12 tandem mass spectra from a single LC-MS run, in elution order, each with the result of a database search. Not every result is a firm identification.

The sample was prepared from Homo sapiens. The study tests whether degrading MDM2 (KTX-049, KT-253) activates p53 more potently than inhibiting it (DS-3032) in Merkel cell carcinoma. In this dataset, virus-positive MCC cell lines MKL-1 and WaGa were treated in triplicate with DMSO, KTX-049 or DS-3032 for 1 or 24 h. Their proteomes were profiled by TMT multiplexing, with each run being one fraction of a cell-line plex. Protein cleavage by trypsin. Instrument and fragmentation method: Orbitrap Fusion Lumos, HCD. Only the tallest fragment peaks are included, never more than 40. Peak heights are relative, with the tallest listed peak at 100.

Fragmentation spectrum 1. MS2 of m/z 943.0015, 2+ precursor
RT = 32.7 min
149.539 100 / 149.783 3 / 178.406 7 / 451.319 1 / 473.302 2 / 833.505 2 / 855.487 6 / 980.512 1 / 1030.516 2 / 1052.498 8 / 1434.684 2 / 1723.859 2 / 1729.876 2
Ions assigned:
mz,ion
451.32,y1
855.49,y5
1030.52,b6
1434.68,b10
Sequence: (+304.21)-YYGINDPVADK(+304.21) + a sodium ion in place of a proton (+21.982 Da) (site open) (0.40)

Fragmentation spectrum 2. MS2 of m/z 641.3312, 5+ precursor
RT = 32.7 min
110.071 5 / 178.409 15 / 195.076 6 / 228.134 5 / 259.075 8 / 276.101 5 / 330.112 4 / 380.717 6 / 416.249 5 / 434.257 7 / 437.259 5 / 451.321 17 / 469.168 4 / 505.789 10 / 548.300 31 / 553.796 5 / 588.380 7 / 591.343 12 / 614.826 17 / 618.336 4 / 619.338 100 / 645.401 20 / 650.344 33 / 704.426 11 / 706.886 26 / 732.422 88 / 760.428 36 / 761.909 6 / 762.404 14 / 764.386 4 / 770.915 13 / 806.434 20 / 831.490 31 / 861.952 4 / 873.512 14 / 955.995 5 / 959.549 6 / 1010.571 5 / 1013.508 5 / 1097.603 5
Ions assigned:
mz,ion
110.07,imm H
228.13,internal VQ
276.10,internal QM(+15.99)
380.72,y4++
434.26,b1
437.26,y5++
451.32,y1
505.79,y6++
548.30,b2
588.38,y2
591.34,a3
614.83,y8++
619.34,b3
645.40,y3
650.34,y9++
704.43,a4
706.89,y10++
732.42,b4
760.43,y4
761.91,y11-H2O++
762.40,y11-NH3++
770.92,y11++
806.43,y12++
831.49,b5
861.95,y13-NH3++
873.51,y5
956.00,y15++
959.55,b6
1010.57,y6
1013.51,y16++
1097.60,y7
Sequence: (+304.21)-ENALVQM(+15.99)ADGNQAQLAMSHLN(+0.98)GHK(+304.21) (0.99)

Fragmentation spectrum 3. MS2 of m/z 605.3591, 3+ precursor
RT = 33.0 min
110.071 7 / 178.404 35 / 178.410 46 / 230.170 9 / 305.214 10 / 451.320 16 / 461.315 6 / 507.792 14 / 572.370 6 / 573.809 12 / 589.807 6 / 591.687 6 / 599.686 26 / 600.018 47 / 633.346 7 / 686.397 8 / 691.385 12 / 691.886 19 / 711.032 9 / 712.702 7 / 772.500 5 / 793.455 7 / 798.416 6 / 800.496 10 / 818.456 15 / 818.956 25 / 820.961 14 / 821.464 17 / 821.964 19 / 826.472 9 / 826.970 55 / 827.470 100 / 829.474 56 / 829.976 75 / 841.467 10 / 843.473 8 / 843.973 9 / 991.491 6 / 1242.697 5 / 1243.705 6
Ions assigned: no ion series assigned
Sequence: none found

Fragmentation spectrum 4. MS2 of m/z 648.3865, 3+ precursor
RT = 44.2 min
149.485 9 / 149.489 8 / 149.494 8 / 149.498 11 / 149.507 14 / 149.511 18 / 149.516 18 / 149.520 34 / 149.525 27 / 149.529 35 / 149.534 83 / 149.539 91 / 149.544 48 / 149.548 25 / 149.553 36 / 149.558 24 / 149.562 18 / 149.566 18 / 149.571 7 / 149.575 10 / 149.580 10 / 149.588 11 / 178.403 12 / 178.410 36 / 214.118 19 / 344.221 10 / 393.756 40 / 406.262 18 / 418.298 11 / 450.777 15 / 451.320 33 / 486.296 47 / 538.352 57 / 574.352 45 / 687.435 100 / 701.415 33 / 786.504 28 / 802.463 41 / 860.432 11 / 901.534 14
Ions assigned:
mz,ion
406.26,b1
451.32,y1
538.35,y2
574.35,b3
687.44,b4
701.42,y3
786.50,b5
802.46,y4
901.53,y5
Sequence: (+304.21)-TPALVNAAVTYSK(+304.21) (0.99)

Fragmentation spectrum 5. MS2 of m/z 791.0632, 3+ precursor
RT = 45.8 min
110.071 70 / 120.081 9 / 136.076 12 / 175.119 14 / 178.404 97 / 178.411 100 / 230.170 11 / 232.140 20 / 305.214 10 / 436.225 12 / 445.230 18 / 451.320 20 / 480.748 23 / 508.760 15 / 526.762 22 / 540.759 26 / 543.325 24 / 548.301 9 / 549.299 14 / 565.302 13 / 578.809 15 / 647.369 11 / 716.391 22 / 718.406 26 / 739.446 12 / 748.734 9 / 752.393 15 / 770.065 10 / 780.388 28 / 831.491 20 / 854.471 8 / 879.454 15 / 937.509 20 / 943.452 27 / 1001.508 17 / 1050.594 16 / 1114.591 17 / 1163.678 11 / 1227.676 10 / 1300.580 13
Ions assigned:
mz,ion
110.07,imm H
136.08,imm Y
175.12,y1
305.21,intact tag
540.76,b6++
543.33,y5
716.39,b4-CH4SO
752.39,a4
780.39,b4
879.45,b5-CH4SO
943.45,b5
Sequence: (+304.21)-NM(+15.99)VDYHLIM(+31.99)DMIPAISR (0.25) / (+304.21)-NM(+15.99)VDYHLIMDM(+31.99)IPAISR (0.15)
Same sequence; the site is what is uncertain.

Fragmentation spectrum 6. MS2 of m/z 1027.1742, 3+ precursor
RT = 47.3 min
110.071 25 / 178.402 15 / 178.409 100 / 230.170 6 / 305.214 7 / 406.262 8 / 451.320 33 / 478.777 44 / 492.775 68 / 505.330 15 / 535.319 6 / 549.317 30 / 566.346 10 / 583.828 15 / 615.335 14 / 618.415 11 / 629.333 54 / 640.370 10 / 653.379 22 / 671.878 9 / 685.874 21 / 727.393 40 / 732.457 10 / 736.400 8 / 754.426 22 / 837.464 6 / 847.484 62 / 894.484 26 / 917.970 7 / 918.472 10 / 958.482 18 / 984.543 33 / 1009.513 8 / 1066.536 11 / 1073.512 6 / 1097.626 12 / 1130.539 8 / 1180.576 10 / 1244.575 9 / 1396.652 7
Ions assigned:
mz,ion
110.07,imm H
305.21,intact tag
406.26,b1
451.32,y1
492.78,b6++
505.33,b2
549.32,b7++
566.35,y2
618.42,b3
629.33,b8++
653.38,y3
685.87,b9++
727.39,b10-H2O++
732.46,b4
736.40,b10++
754.43,y4
837.46,y5-CH4SO
847.48,b5
894.48,y6-CH4SO
917.97,b13++
918.47,b13++ isotope
958.48,y6
984.54,b6
1009.51,y7-CH4SO
1066.54,y8-CH4SO
1073.51,y7
1097.63,b7
1130.54,y8
1180.58,y9-CH4SO
1244.58,y9
1396.65,y11-CH4SO
Sequence: (+304.21)-TVINDHIC(+57.02)LTFTDNGN(+0.98)GM(+15.99)TSDK(+304.21) at M+1 (0.90)

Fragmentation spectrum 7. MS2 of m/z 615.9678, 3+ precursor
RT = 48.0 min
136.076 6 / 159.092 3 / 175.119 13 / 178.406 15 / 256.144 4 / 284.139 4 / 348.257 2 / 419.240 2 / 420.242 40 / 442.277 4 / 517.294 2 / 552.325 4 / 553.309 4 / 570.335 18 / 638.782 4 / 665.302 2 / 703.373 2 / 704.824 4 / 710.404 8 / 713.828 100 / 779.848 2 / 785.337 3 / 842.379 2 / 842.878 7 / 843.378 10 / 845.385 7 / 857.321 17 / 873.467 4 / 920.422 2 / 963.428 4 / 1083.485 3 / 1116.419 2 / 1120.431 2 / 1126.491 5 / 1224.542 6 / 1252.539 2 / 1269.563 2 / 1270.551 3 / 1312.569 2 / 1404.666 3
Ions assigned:
mz,ion
136.08,imm Y
159.09,imm W
175.12,y1
256.14,internal PW-CO
284.14,internal PW
420.24,b1
442.28,y4
517.29,b2
553.31,y5-NH3
570.34,y5
665.30,y10++
703.37,b3
704.82,y11-H2O++
713.83,y11++
857.32,internal PWYSWD(+21.98)
963.43,y8-NH3
1126.49,y9-NH3
1312.57,y10-NH3
Sequence: (+304.21)-DPWYSWDQPGLR plus a sodium ion in place of a proton (+21.982 Da), site not determined (0.90)

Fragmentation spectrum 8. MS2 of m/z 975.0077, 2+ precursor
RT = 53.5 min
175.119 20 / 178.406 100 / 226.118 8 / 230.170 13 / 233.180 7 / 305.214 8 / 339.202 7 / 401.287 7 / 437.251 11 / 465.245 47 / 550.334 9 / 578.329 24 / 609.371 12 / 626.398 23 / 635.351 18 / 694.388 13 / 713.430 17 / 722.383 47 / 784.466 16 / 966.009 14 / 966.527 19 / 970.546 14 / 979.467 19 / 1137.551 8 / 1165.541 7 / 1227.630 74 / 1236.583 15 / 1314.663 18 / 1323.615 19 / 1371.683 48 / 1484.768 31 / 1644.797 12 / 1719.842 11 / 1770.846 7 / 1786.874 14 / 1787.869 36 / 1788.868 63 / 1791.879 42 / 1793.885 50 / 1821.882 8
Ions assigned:
mz,ion
175.12,y1
226.12,internal PQ
305.21,intact tag
339.20,internal PQL
401.29,y3
437.25,a1
465.25,b1
550.33,a2
578.33,b2
609.37,y5-NH3
626.40,y5
635.35,b3
694.39,a4
713.43,y6
722.38,b4
784.47,y7
966.01,p-H2O++
970.55,y8
979.47,b6
1137.55,a7
1165.54,b7
1227.63,y10
1236.58,b8
1314.66,y11
1323.62,b9
1371.68,y12
1484.77,y13
1644.80,b12-NH3
Sequence: (+304.21)-C(+57.02)LGSPC(+57.02)WASPQLLR (0.99)
Cleavage: one end was not made by the enzyme

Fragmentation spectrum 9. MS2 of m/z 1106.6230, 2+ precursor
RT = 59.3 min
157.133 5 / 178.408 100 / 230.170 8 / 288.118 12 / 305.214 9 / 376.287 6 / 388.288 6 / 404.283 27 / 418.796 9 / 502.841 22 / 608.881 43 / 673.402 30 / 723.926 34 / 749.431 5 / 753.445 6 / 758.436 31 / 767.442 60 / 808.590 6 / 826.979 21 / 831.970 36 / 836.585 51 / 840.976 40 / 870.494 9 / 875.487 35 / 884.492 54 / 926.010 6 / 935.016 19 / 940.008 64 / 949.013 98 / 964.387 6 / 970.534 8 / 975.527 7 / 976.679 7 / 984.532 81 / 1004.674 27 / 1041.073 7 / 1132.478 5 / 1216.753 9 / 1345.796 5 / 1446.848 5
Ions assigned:
mz,ion
288.12,internal SEA
305.21,intact tag
376.29,a1
404.28,b1
673.40,b7++
723.93,b8++
758.44,b9-H2O++
767.44,b9++
808.59,a2
831.97,b10-H2O++
836.59,b2
840.98,b10++
875.49,b11-H2O++
884.49,b11++
940.01,b12-H2O++
949.01,b12++
975.53,b13-H2O++
976.68,a4
984.53,b13++
1004.67,b4
1041.07,b14++
1216.75,b6
1345.80,b7
1446.85,b8
Sequence: (+304.21)-VK(+304.21)PAPDETSFSEALL (0.99)
Cleavage: one end was not made by the enzyme

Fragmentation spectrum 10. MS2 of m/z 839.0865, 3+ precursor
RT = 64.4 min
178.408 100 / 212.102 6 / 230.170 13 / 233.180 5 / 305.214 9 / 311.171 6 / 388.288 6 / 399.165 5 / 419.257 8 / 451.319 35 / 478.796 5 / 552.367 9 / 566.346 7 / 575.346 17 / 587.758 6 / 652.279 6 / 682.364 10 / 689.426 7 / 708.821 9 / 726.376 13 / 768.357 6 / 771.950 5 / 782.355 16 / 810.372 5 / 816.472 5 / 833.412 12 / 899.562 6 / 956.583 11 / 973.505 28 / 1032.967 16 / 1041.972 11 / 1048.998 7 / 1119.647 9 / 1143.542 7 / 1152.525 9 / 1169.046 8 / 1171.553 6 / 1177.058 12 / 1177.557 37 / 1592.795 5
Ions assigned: no ion series assigned
Sequence: unknown

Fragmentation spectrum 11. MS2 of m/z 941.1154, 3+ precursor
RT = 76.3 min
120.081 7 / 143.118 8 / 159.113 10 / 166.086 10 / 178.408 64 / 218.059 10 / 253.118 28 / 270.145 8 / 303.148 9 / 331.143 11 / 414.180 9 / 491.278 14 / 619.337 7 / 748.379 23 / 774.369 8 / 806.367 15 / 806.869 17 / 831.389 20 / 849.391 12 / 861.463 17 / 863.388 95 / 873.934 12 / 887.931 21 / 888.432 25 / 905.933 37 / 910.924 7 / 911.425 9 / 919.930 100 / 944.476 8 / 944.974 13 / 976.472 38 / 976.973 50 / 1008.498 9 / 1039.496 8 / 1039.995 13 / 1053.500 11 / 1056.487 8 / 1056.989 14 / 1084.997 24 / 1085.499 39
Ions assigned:
mz,ion
120.08,imm F
166.09,y1
218.06,internal C(+57.02)G
253.12,y2
331.14,internal IC(+57.02)G
491.28,b2
619.34,b3
748.38,b4
806.37,b11++
806.87,b11++ isotope
861.46,b5
863.39,b12++
910.92,b13-H2O++
911.43,b13-NH3++
919.93,b13++
976.47,b14++
976.97,b14++ isotope
1008.50,b6
1056.49,b15++
1056.99,b15++ isotope
1085.00,b16++
1085.50,b16++ isotope
Sequence: (+304.21)-ADQELM(+15.99)TYSHDNIIC(+57.02)GITSVSF (0.99)
Cleavage: one end was not made by the enzyme

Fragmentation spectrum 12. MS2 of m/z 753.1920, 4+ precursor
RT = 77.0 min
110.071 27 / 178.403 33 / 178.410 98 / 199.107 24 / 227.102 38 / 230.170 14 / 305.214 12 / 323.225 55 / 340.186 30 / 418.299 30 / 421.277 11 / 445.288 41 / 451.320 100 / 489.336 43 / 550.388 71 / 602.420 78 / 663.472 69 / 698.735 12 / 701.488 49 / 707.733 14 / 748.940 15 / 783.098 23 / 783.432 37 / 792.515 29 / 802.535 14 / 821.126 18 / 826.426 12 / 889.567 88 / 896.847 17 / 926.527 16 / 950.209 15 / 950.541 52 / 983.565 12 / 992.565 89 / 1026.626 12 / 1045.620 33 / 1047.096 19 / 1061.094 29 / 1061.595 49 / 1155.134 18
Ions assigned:
mz,ion
305.21,intact tag
418.30,b1
451.32,y1
489.34,b2
602.42,b3
701.49,b4
748.94,p-NH3++++
802.54,b5
1155.13,y21++
Sequence: (+304.21)-LALVTGAS(+79.97)GGIGAAVARALVQQGLK(+304.21) (0.45)